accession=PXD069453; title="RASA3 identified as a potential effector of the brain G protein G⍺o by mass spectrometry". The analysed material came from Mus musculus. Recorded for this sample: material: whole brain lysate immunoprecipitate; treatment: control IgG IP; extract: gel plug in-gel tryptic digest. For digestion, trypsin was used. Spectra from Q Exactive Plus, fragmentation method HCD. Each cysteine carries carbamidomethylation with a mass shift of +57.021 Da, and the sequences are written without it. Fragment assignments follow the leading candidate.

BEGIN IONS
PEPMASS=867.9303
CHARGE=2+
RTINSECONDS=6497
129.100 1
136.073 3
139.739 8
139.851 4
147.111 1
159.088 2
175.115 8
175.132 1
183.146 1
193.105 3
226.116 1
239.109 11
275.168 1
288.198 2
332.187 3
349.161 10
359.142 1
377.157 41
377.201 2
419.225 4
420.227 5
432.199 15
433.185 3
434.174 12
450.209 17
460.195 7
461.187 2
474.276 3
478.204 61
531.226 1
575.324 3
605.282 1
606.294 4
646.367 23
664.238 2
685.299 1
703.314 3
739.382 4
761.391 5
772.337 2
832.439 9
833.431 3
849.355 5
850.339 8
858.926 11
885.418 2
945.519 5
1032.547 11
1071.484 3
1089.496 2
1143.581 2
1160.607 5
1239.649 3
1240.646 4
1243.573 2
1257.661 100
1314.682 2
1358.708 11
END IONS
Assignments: 288.198 [y2] | 474.276 [y3] | 575.324 [y4] | 646.367 [y5] | 761.391 [y6] | 832.439 [y7] | 945.519 [y8] | 1032.547 [y9] | 1160.607 [y10] | 1257.661 [y11] | 1358.708 [y12] | 377.157 [b3] | 478.204 [b4] | 703.314 [b6] | 1089.496 [b10] | 1143.581 [y10-NH3] | 1239.649 [y11-H2O] | 1240.646 [y11-NH3] | 739.382 [y13-H2O^2+] | 359.142 [b3-H2O] | 460.195 [b4-H2O] | 685.299 [b6-H2O] | 772.337 [b7-H2O] | 885.418 [b8-H2O] | 1071.484 [b10-H2O] | 1243.573 [b12-H2O] | 349.161 [a3] | 450.209 [a4] | 858.926 [p-H2O^2+]
Match: [-17.0265]-QQHTPQSLADATWIR - 0.99
Error: -1.4 ppm | Share of listed intensity explained: 75% | Protein: Myosin phosphatase Rho-interacting protein (Mprip, Q5SWZ5) | Location: 1497-1511 | Organism: Mus musculus | Neutral mass: 1733.846 Da | Order taken from the database: Q1-H3, I14-R15